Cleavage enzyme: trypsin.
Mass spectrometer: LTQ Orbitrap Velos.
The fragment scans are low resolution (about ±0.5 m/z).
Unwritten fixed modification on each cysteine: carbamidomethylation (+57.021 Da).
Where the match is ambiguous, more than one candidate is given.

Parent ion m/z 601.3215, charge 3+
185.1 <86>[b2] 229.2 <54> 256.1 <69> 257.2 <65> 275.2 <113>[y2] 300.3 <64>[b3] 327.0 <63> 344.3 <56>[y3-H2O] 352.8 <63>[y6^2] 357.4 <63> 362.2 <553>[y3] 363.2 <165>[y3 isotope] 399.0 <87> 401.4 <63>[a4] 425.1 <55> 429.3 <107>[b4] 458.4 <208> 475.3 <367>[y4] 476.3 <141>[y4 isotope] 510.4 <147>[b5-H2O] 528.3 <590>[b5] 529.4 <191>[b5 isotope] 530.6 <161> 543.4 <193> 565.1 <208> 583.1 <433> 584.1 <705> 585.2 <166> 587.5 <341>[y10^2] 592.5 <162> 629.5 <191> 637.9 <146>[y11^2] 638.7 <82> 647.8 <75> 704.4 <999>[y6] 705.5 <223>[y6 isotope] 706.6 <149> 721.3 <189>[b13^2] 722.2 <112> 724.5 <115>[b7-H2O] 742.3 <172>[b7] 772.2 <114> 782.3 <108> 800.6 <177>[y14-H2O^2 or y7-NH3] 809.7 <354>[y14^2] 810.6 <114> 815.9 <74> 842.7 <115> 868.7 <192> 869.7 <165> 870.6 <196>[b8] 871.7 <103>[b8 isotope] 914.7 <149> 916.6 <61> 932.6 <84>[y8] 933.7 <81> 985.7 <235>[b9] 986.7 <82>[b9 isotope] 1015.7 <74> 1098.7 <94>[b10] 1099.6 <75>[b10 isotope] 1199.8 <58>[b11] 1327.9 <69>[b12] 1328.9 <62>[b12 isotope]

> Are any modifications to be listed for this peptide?
None.

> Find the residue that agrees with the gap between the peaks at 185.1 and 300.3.
A difference of 115.2 is observed; it matches aspartate (D), residue mass 115.0.

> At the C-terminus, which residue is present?
Lysine (K).

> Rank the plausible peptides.
* AIDEVTLQDITQISQK (confidence 0.99)